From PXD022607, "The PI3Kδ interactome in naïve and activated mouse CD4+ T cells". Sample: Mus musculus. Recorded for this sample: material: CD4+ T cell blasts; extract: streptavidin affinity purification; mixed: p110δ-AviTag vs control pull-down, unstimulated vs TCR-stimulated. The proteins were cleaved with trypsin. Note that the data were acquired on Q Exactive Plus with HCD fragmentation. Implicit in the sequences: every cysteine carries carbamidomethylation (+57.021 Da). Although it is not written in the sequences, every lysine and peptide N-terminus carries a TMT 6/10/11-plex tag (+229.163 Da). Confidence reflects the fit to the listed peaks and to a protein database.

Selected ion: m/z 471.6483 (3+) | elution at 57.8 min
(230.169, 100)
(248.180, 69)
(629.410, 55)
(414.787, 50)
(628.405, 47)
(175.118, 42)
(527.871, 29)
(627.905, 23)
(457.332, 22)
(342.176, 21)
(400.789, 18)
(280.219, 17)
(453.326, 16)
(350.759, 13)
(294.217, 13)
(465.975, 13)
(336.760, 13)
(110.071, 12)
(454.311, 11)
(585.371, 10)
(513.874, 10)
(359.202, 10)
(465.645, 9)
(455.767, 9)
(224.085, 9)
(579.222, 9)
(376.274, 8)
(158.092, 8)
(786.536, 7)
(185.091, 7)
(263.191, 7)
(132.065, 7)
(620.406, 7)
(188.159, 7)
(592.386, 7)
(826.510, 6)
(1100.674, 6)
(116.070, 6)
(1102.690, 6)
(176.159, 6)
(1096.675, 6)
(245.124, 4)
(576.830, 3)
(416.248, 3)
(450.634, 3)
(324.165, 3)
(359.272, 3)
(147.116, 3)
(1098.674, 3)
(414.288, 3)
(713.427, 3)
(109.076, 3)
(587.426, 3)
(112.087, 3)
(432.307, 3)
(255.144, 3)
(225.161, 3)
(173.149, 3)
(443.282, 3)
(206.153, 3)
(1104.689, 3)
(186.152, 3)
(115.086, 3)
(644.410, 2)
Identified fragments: y1 at 175.118 | y3 at 359.202 | y5 at 585.371 | y6 at 713.427 | y7 at 826.510 | b1 at 587.426 | b1++ at 294.217 | b2++ at 350.759 | b3++ at 414.787 | b5++ at 527.871 | y1-NH3 at 158.092 | y2-NH3 at 245.124 | y3-NH3 at 342.176 | p-H2O+++ at 465.645 | p-NH3+++ at 465.975 | imm(R-NH3) at 112.087 | whole tag at 230.169
Likeliest peptide: KIQLLPSR (fairly confident)
Mods: only the fixed ones; Elemental formula: C59[13C]8H119N15[15N]2O15; Calculated monoisotopic mass: 1411.9281 Da; Matched intensity: 41%; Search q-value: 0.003; Neutral mass: 1411.923 Da; Residues the ladder does not order: P6-S7